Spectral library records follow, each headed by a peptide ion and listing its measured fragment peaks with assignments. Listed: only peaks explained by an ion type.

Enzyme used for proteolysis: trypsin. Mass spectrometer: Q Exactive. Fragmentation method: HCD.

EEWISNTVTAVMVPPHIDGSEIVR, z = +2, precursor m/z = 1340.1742
259.092 <3> [b2]
445.170 <6> [b3]
558.254 <5> [b4]
660.371 <20> [y6]
775.398 <4> [y7]
842.372 <5> [b7-H2O]
843.358 <3> [b7-NH3]
860.385 <4> [b7]
941.444 <5> [b8-H2O]
942.427 <5> [b8-NH3]
959.446 <3> [b8]
1113.528 <5> [b10-H2O]
1122.590 <5> [y10]
1201.644 <7> [y11-H2O]
1202.630 <7> [y11-NH3]
1213.590 <4> [b11-NH3]
1219.644 <100> [y11]
1230.594 <6> [b11]
1318.714 <10> [y12]
1343.637 <3> [b12-H2O]
1443.680 <3> [b13-NH3]
1449.757 <18> [y13]
1548.823 <9> [y14]
1619.867 <8> [y15]
1720.913 <12> [y16]
1819.966 <4> [y17]
2122.065 <3> [y20]
Match confidence: 0.99

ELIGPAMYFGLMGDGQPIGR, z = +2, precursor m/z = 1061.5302
215.139 <35> [a2]
226.118 <12> [QP internal]
232.143 <22> [y2]
243.135 <22> [b2]
395.234 <17> [b4-H2O]
442.279 <60> [y4]
627.357 <62> [y6]
799.412 <61> [y8]
930.446 <37> [y9]
1100.550 <68> [y11]
1247.622 <100> [y12]
1410.681 <59> [y13]
1709.809 <18> [y16]
1766.820 <32> [y17]
Match confidence: 0.99

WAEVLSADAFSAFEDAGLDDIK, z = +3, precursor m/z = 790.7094
173.128 <26> [LS-CO internal]
201.123 <50> [LS internal]
217.098 <18> [FS-H2O internal]
229.118 <29> [EV internal]
230.129 <22> [a2]
235.108 <18> [FS internal]
249.124 <24> [FE-CO internal]
258.125 <33> [b2]
260.197 <41> [y2]
274.103 <29> [SAD internal]
277.117 <32> [FE internal]
300.157 <26> [AEV internal]
345.142 <18> [SADA internal]
375.221 <20> [y3]
387.160 <47> [b3]
392.144 <21> [FED internal]
401.167 <23> [GLDD internal]
486.236 <26> [b4]
490.252 <42> [y4]
599.326 <32> [b5]
660.355 <78> [y6]
686.341 <21> [b6]
731.400 <64> [y7]
739.364 <18> [b7-H2O]
757.386 <19> [b7]
846.414 <100> [y8]
872.417 <44> [b8]
943.454 <36> [b9]
957.455 <27> [y9-H2O]
975.460 <83> [y9]
1122.532 <83> [y10]
1193.565 <38> [y11]
1280.604 <42> [y12]
Match confidence: 0.99